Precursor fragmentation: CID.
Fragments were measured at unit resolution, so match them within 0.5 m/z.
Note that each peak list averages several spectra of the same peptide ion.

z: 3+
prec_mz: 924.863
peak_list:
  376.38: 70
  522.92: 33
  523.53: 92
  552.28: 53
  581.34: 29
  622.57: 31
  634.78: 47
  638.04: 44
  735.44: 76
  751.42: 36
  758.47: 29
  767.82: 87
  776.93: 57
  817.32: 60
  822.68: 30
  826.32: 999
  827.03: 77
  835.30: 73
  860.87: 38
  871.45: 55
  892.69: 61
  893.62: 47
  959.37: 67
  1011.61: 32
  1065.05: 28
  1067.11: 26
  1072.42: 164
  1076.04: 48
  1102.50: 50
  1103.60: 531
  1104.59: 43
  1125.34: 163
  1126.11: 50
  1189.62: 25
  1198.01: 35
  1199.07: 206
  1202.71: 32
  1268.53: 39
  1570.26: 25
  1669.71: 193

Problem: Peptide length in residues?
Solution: It contains 22 residues.

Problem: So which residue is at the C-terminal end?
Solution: Lysine (K).

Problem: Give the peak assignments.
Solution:
- 523.53: y2
- 552.28: y8++
- 735.44: b12++
- 751.42: y4
- 758.47: b5
- 776.93: b13-H2O++
- 826.32: b14-H2O++
- 871.45: b6
- 1011.61: b18++
- 1067.11: b19-H2O++
- 1072.42: b8
- 1076.04: b19++
- 1103.60: y8
- 1104.59: y8 13C
- 1125.34: b20++
- 1199.07: b21++
- 1202.71: y9
- 1268.53: b10
- 1669.71: b14

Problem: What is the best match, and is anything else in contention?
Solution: [+229.1629]-ALVNMISNPVNSTVPIAAEVFK[+229.1629]
Conf.: 99%

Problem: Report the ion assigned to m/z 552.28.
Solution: At m/z 552.28: y8++, corresponding to the last 8 residues (PIAAEVFK), charge 2+.

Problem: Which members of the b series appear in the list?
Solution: b5, b6, b8, b10, b12, b14, b18, b19, b20 and b21.

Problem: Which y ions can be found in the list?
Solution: y2, y4, y8 and y9.